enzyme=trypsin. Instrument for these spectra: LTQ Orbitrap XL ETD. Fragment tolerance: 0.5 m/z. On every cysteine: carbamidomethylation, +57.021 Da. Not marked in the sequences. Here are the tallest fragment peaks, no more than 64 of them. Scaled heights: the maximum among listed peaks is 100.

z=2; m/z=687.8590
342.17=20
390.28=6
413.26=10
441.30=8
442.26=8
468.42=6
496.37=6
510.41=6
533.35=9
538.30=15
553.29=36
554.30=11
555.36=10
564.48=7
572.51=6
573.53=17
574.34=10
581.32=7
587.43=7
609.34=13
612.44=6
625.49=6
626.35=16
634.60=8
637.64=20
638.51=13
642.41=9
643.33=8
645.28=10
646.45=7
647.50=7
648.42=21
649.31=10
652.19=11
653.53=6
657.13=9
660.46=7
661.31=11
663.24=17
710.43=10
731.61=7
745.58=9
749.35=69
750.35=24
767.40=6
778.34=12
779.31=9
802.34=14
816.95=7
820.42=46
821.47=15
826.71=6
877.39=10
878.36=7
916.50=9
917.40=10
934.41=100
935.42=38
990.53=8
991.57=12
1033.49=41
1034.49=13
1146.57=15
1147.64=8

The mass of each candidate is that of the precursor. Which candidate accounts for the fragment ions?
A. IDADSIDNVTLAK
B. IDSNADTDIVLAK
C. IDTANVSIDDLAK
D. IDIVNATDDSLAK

D

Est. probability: 99%
Fragment matches: 934.41: y9, 749.35: y7, 820.42: y8, 1033.49: y10, 935.42: y9 iso1, 750.35: y7 iso1, 648.42: y6, 342.17: b3, 626.35: b6, 538.30: b5-NH3, 821.47: y8 iso1, 1146.57: y11, 802.34: y8-H2O, 609.34: b6-NH3, 1034.49: y10 iso1, 413.26: a4, 917.40: y9-NH3, 649.31: y6 iso1, 710.43: b7-NH3, 533.35: y5, 441.30: b4, 1147.64: y11 iso1